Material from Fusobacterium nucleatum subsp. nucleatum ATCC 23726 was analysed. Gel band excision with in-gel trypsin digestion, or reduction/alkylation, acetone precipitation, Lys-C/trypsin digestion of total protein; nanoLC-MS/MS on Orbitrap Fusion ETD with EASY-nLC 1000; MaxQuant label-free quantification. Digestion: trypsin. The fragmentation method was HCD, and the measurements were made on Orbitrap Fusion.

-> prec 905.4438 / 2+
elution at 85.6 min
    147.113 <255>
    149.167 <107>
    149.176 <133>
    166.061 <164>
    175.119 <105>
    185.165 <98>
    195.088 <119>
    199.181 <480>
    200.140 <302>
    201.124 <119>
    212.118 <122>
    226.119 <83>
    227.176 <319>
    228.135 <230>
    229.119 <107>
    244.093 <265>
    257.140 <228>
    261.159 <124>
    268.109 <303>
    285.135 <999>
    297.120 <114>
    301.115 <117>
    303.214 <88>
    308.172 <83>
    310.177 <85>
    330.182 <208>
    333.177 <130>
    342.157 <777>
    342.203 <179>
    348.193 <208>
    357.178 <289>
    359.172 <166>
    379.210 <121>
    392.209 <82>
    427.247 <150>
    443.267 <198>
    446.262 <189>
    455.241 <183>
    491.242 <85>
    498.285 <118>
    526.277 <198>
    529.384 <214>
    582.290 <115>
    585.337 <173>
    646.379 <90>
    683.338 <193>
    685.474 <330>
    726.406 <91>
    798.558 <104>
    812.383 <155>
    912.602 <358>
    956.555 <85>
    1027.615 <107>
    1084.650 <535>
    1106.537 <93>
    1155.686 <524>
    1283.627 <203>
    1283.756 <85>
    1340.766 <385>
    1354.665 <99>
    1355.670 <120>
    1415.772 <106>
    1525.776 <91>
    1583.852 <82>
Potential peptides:
* FHGIAPFNIETGNTYK at M+1: 65%
* FHGIAPFN(+0.98)IETGNTYK: 20%
Deamidation and a 13C precursor both add about 1 Da.
Protein match: 1-deoxy-D-xylulose-5-phosphate synthase (dxs, Q8R639); Residues: 274-289; Measured neutral mass: 1808.873 Da (M+1 peak)
Assignments for the first candidate: 147.113 y1; 310.177 y2; 582.290 y5; 683.338 y6; 812.383 y7; 1283.627 y11; 1354.665 y12; 285.135 b2; 342.157 b3; 455.241 b4; 526.277 b5; 257.140 a2; 427.247 a4; 498.285 a5; 308.172 int(HGI); 357.178 int(NIE); 359.172 int(PFN); 379.210 int(HGIA); 1355.670 y12 isotope